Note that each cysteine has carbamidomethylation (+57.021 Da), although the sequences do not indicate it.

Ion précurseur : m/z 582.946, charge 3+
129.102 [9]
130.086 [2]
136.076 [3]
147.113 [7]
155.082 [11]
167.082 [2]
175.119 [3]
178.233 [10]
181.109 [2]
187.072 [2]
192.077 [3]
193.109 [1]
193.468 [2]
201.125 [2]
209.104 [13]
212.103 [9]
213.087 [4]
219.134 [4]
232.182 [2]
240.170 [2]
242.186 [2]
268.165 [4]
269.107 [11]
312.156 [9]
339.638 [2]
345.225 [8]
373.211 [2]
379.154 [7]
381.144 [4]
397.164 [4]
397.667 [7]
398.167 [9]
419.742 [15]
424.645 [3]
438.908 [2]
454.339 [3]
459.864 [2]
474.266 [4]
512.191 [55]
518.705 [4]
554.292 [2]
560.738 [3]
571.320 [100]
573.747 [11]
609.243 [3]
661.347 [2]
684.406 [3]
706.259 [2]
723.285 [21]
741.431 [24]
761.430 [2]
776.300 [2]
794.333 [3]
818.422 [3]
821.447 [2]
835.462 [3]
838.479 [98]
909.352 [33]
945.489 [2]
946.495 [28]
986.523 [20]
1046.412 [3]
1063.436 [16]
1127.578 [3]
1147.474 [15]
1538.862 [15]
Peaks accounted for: 175.119 = y1 +R, 345.225 = y3 +GL, 474.266 = y4 +E, 571.320 = y5 +P, 684.406 = y6 +L, 741.431 = y7 +G, 838.479 = y8 +P, 419.742 = y8++, 269.107 = b2 +HM, 397.164 = b3 +Q, 512.191 = b4 +D, 609.243 = b5 +P, 723.285 = b6 +N, 794.333 = b7 +A, 397.667 = b7++, 909.352 = b8 +D, 1063.436 = b10 +PG, 554.292 = y5-NH3, 821.447 = y8-NH3, 379.154 = b3-H2O, 706.259 = b6-NH3, 1046.412 = b10-NH3, 155.082 = PG internal, 187.072 = AD internal, 212.103 = PN internal, 213.087 = DP internal, 268.165 = PGL internal, 398.167 = DPNA internal
Peptide call: HMQDPNADPGLPEGLR
How sure: 0.99
Mods: none
Monoisotopic mass: 1745.8155 Da
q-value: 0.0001
Protein's organism: Trichoplusia ni
Neutral mass: 1745.816 Da
Order not shown by the fragments: H1-M2, G14-L15

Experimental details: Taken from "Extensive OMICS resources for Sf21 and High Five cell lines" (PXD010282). Species listed for the study: Spodoptera frugiperda and Trichoplusia ni. Experimental condition: strain: High Five; material: cells; extract: tryptic peptides, high pH reversed-phase prefractionated; method: MaxQuant Andromeda peak list, HCD FTMS. Peptides were generated by digestion with trypsin. Processing: isotope clusters collapsed and converted to charge 1; other peaks left as measured.